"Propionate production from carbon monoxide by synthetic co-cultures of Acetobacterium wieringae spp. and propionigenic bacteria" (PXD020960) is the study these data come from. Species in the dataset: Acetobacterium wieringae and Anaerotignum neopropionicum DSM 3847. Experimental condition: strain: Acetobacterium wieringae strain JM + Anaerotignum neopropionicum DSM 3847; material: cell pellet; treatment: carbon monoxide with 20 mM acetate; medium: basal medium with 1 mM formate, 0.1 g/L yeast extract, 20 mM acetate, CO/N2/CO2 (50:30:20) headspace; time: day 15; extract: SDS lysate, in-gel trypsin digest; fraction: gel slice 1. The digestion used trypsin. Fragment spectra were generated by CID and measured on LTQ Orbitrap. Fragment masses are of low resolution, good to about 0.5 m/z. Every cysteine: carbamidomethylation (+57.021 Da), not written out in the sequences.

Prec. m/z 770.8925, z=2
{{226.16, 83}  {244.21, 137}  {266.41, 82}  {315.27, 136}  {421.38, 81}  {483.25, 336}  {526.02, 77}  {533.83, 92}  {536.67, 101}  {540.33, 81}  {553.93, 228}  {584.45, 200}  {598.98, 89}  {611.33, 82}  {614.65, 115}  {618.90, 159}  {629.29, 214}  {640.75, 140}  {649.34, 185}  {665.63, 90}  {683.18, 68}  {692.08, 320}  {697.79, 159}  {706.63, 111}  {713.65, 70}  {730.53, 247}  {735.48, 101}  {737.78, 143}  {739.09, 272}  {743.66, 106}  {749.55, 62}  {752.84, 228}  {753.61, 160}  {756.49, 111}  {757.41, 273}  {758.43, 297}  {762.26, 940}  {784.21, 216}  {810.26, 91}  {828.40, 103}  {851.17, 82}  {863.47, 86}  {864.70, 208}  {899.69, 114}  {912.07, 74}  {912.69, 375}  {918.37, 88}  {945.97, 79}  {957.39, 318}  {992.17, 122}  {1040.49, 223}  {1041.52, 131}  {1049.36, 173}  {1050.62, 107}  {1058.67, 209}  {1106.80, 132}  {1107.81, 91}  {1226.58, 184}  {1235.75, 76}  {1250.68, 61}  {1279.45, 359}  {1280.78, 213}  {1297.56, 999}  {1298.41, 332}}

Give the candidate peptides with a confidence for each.
ASFEGHKAETPAAPK
Match confidence: confident, 99%

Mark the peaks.
244.21: y2, 315.27: y3, 483.25: y5, 584.45: y6, 713.65: y7, 784.21: y8, 912.69: y9, 1049.36: y10, 1106.80: y11, 553.93: y11++, 1235.75: y12, 692.08: y13++, 735.48: y14++, 629.29: b6, 757.41: b7, 828.40: b8, 957.39: b9, 1058.67: b10, 1226.58: b12, 1297.56: b13, 226.16: y2-H2O, 611.33: b6-H2O, 810.26: b8-H2O, 1040.49: b10-H2O, 1279.45: b13-H2O, 762.26: prec-H2O++, 1041.52: b10-H2O M+1, 1107.81: y11 M+1, 1298.41: b13 M+1

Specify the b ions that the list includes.
b6, b7, b8, b9, b10, b12 and b13.